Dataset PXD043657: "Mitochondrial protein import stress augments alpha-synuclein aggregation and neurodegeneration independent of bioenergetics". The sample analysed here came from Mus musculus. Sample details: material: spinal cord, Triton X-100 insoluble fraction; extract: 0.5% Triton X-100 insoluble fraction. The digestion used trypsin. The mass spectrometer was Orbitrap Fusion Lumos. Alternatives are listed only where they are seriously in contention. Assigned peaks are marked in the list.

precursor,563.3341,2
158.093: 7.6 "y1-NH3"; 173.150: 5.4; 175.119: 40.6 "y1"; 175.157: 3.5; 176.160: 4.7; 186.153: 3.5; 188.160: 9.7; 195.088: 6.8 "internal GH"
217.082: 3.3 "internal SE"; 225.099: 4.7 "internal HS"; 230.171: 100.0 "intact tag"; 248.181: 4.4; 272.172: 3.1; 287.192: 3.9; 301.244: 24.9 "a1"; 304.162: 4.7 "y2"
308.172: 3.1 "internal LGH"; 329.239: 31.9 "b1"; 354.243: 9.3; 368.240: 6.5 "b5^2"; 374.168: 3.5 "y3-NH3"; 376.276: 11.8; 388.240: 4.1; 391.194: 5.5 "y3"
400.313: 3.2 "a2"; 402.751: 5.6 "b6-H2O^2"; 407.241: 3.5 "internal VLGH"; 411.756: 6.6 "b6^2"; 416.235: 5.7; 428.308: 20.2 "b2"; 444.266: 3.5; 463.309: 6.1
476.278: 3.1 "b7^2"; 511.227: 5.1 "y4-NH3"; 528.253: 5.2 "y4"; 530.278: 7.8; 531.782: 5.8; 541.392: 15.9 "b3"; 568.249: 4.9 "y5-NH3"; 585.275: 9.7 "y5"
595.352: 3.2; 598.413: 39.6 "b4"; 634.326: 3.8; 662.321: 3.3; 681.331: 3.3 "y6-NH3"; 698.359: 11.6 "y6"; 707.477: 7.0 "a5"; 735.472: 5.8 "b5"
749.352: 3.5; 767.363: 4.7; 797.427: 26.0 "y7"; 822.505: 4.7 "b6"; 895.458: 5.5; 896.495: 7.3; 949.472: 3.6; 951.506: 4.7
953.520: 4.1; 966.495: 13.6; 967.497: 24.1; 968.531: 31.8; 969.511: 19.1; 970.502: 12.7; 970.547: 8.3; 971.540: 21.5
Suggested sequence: [+229.1629]-VVLGHSER - 99%
Calculated monoisotopic mass: 1124.6505 Da
Precursor error: +2.8 ppm
Share of listed intensity explained: 61%
Backbone bonds with an ion: 7 of 7
Protein match: Triosephosphate isomerase (Tpi1, P17751)